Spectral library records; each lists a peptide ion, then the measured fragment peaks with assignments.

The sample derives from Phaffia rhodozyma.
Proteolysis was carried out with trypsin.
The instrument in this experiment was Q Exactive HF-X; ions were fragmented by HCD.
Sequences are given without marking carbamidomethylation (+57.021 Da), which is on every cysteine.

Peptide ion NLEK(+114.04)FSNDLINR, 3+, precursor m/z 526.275
110.071  10, 120.081  34 imm F, 129.102  9, 136.076  5, 141.102  12,
155.118  14, 156.077  10, 158.092  4 y1-NH3, 169.133  10, 175.119  31 y1,
183.113  22, 184.073  4 int SN-H2O, 197.128  9, 199.181  6, 200.139  100 a2,
201.123  10, 202.082  4 int SN, 211.108  6 b2-NH3, 217.011  4, 223.155  4,
228.134  27 b2, 240.135  7, 251.149  6, 258.144  5, 271.140  4,
272.135  11 y2-NH3, 289.162  39 y2, 297.156  8, 298.139  4, 305.160  12,
315.166  8, 317.109  5 int SND, 354.177  15 int EK(+114.04)-H2O, 357.176  6 b3, 360.028  4,
361.026  14, 372.187  7 int EK(+114.04), 385.219  7 y3-NH3, 390.213  7 int K(+114.04)F, 402.245  80 y3,
428.230  7, 431.086  8, 476.757  29, 501.245  5 int EK(+114.04)F-H2O, 509.250  7,
514.276  4, 515.330  44 y4, 519.256  5 int EK(+114.04)F, 535.284  6, 542.272  14,
582.287  4 b4-NH3, 610.821  5 y9^2, 630.356  29 y5, 666.337  4 y10-H2O^2, 727.374  4 y6-NH3,
744.401  17 y6, 763.391  4, 813.420  5 y7-H2O, 814.408  5 y7-NH3, 831.432  37 y7,
854.448  4, 855.454  18, 961.474  5 y8-NH3, 978.501  36 y8
Match confidence: almost certain

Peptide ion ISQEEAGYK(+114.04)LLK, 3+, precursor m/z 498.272
110.072  14, 115.050  14, 120.081  36, 129.102  75 y1-H2O, 130.086  55 y1-NH3,
136.076  68 imm Y, 143.118  14, 147.113  100 y1, 157.134  23, 159.092  12,
173.129  54 a2, 175.119  53, 181.061  17, 183.149  11, 184.073  20,
185.128  19, 187.144  15 y3^2, 189.087  11, 197.128  14, 198.087  12 int SQ-H2O,
199.071  26, 199.180  14, 201.123  36 b2, 207.113  45, 211.144  11,
213.087  11, 216.098  92 int SQ, 216.983  17, 241.082  21 int EE-H2O, 256.886  11,
258.109  12 int QE, 259.093  11 int EE, 260.197  41 y2, 262.140  12, 311.171  12 b3-H2O,
319.173  15, 345.140  19 int SQE, 356.230  16 int K(+114.04)L, 373.281  29 y3, 401.565  12,
448.690  13, 458.228  14 b4, 469.314  20 int K(+114.04)LL, 481.313  13, 519.289  24 int YK(+114.04)L,
549.249  16, 577.638  12, 615.417  42 y4, 637.840  29 y10-H2O^2, 690.861  11,
760.435  11, 778.481  20 y5, 789.421  13, 835.503  70 y6, 902.325  11,
903.064  11, 903.465  11, 904.599  11, 906.537  51 y7, 1035.581  26 y8,
1164.629  32 y9, 1178.344  14, 1181.127  12, 1452.507  12
Match confidence: almost certain

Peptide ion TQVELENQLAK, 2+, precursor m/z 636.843
110.072  5, 116.071  4, 119.082  37, 120.081  4, 129.066  5,
129.102  15 y1-H2O, 136.076  8, 141.066  10, 147.113  7 y1, 155.082  5,
159.076  4, 171.076  4, 173.128  8, 175.119  14, 186.087  12,
195.077  19, 198.087  5, 201.123  9 y2-NH3, 202.119  5 a2, 211.108  4 int VE-H2O,
212.103  9 b2-H2O, 213.123  25, 218.150  8 y2, 228.134  4 int QV, 229.118  6 int VE,
230.113  100 b2, 243.109  7 int NQ, 246.156  8, 251.150  9, 268.129  14,
295.103  4, 296.196  4, 329.182  12 b3, 331.233  5 y3, 359.240  8,
383.192  5, 438.198  4, 458.224  4 b4, 480.244  9, 485.235  4 int LENQ,
496.299  4, 535.250  10, 553.321  26, 573.334  11 y5, 577.315  4 y10-H2O^2,
579.782  5, 619.321  4, 620.304  5, 631.321  5, 652.391  11,
702.379  17 y6, 715.388  5, 719.293  4, 747.366  5, 802.374  9,
815.462  24 y7, 837.469  11, 846.407  9, 894.394  5, 926.490  5 y8-H2O,
944.505  29 y8, 1021.500  5, 1043.573  58 y9, 1054.518  5
Match confidence: almost certain

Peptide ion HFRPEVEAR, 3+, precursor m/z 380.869
110.072  100 imm H, 116.071  5, 120.081  19 imm F, 129.102  54, 130.086  24,
136.076  22, 138.066  5, 143.118  5, 147.113  26, 159.113  9,
171.113  5, 173.092  6, 173.129  9, 175.119  18 y1, 181.061  7,
181.108  5, 187.144  19, 192.077  6, 201.123  7, 209.103  21,
210.597  8, 215.139  6, 216.834  5, 223.155  8, 246.156  22 y2,
251.150  14, 260.197  5, 272.171  5, 287.150  9, 304.176  5,
322.187  7, 324.202  12, 334.169  7 b5^2, 337.191  7, 343.197  9,
359.721  19, 362.806  6, 369.138  5, 371.181  23, 371.682  42,
372.710  9, 375.198  7 y3, 426.246  8, 428.736  5 y7^2, 448.181  6,
448.226  6 b7^2, 459.247  12, 474.267  5 y4, 502.269  54 y8^2, 510.267  13,
510.338  7, 527.310  5, 546.297  7, 566.250  6, 567.253  20,
574.331  10, 595.249  13, 613.256  5, 614.262  8, 622.309  5,
623.359  6, 647.347  9, 700.362  11 y6, 758.385  7
Match confidence: almost certain